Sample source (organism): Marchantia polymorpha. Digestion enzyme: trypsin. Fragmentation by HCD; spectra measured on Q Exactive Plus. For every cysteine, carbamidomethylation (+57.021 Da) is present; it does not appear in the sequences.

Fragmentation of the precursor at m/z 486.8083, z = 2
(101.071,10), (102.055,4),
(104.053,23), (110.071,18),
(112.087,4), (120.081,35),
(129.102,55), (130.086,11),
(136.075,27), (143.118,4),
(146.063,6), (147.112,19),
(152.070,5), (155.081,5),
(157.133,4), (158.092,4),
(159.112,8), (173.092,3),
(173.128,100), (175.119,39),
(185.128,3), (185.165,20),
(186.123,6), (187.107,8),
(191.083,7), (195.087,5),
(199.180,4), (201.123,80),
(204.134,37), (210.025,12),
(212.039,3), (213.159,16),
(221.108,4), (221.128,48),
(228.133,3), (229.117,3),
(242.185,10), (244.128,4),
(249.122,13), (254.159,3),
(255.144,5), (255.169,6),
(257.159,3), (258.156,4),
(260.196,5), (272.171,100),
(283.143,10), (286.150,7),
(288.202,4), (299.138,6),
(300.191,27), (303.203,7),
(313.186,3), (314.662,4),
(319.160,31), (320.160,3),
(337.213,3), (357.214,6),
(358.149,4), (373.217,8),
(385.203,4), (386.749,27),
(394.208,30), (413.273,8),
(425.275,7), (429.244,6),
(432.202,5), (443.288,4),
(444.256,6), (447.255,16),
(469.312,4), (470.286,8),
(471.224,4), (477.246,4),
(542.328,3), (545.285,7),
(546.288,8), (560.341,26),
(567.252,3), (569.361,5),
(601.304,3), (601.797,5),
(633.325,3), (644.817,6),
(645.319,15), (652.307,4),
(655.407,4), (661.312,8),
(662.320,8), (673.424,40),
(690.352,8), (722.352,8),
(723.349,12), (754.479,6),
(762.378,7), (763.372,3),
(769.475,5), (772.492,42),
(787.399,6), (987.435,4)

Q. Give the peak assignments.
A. 147.11: y1; 204.13: y2; 319.16: y3; 447.26: y4; 560.34: y5; 673.42: y6; 337.21: y6^2+; 772.49: y7; 386.75: y7^2+; 443.29: y8^2+; 201.12: b2; 300.19: b3; 413.27: b4; 769.48: b7; 129.10: y1-H2O; 130.09: y1-NH3; 186.12: y2-H2O; 187.11: y2-NH3; 429.24: y4-H2O; 173.13: a2; 357.21: int(LKN[+0.9840])

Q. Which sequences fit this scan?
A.
#1 SLVLLKN[+0.9840]GK (prob. 99%)

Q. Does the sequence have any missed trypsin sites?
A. Number missed: 1, directly after K6.